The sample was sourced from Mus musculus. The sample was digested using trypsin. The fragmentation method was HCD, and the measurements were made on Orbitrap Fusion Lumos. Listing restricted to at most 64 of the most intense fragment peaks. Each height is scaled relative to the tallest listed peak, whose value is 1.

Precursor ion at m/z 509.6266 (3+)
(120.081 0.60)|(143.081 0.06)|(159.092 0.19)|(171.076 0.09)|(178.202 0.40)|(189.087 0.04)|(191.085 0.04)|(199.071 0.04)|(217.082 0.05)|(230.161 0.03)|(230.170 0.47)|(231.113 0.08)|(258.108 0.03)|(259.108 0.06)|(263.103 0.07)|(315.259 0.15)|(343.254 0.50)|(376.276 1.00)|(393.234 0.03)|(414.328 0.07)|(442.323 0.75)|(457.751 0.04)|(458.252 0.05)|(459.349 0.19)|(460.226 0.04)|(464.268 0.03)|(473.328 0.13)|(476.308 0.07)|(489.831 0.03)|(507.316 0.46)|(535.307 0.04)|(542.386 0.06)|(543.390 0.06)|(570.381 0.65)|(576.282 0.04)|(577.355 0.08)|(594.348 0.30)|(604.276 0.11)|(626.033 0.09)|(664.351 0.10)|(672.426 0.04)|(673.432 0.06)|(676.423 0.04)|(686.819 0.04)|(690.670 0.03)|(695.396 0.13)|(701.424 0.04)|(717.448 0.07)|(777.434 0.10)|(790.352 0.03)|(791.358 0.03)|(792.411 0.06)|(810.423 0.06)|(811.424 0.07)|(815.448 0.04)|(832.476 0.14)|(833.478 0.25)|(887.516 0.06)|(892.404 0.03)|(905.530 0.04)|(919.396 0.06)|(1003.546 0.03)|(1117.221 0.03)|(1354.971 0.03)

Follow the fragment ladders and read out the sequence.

The precursor has m/z 509.6266 and charge 3+, which gives a neutral mass of 1525.858 Da.

In the y series, reading runs from the C-terminus and begins at water plus a proton (19.018):
y1 376.276: +357.258 = K(+229.16)
y2 507.316: +131.040 = M
y3 594.348: +87.032 = S
y4 695.396: +101.048 = T
y5 810.423: +115.027 = D
From the last y ion to the intact peptide (MH+): 716.44 = residues left unassigned

b ions, from the N-terminus, starting at a proton (1.007):
b1 343.254: +342.247 = L/I with the terminal +229.16
b2 442.323: +99.069 = V
b3 570.381: +128.058 = Q
b4 717.448: +147.067 = F
b5 832.476: +115.028 = D

For the matched peptide, (+229.16)-LVQFDTSMK(+229.16), the calculated mass is 1525.858 Da. The mass differences alone cannot distinguish L from I.

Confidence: 99%
Fragment matches: 120.08 is immonium F | 171.08 is TS-H2O internal | 189.09 is TS internal | 199.07 is DT-H2O internal | 217.08 is DT internal | 230.17 is whole tag | 263.10 is FD internal | 315.26 is a1 | 343.25 is b1 | 376.28 is y1 | 414.33 is a2 | 442.32 is b2 | 507.32 is y2 | 542.39 is a3 | 570.38 is b3 | 594.35 is y3 | 695.40 is y4 | 717.45 is b4 | 792.41 is y5-H2O | 810.42 is y5 | 815.45 is b5-NH3 | 832.48 is b5